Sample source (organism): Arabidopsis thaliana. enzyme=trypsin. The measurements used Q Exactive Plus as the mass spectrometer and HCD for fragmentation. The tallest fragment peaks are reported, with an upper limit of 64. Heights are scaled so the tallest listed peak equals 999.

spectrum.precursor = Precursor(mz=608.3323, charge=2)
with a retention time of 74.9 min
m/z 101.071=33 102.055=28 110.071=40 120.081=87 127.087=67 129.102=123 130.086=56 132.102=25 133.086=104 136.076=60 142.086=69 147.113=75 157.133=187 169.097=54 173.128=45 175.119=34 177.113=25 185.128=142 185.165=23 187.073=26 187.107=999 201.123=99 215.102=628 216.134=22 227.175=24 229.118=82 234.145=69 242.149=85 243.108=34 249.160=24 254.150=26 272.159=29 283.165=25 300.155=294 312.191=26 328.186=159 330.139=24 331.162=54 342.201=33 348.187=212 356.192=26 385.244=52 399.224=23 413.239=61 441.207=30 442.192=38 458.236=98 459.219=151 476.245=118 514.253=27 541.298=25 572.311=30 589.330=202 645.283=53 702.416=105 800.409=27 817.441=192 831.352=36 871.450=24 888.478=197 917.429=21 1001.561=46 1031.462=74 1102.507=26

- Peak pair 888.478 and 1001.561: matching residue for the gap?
  The step is 113.083; leucine or isoleucine (L/I) has residue mass 113.084 and matches it.

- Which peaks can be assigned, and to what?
  101.071 = imm. Q | 129.102 = y1-18 | 130.086 = y1-17 | 147.113 = y1 | 157.133 = int LA-28 | 185.128 = int LA | 187.107 = a2 | 201.123 = int DI-28 | 215.102 = b2 | 216.134 = y2-18 | 227.175 = int IL | 229.118 = int DI | 234.145 = y2 | 242.149 = int LQ | 243.108 = int QN | 300.155 = int LAD | 328.186 = b3 | 330.139 = int QNS | 331.162 = y3-17 | 342.201 = int DIL | 348.187 = y3 | 356.192 = int LQN | 399.224 = b4 | 413.239 = int LADI | 458.236 = y4-18 | 459.219 = y4-17 | 476.245 = y4 | 514.253 = b5 | 589.330 = y5 | 702.416 = y6 | 800.409 = y7-17 | 817.441 = y7 | 871.450 = y8-17 | 888.478 = y8 | 1001.561 = y9

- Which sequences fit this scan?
  DVLADILQNSK
Certainty: 99%

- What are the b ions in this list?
  b2, b3, b4 and b5.

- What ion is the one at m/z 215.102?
  m/z 215.102 is assigned as b2, that is, the first 2 residues (DV), charge 1+.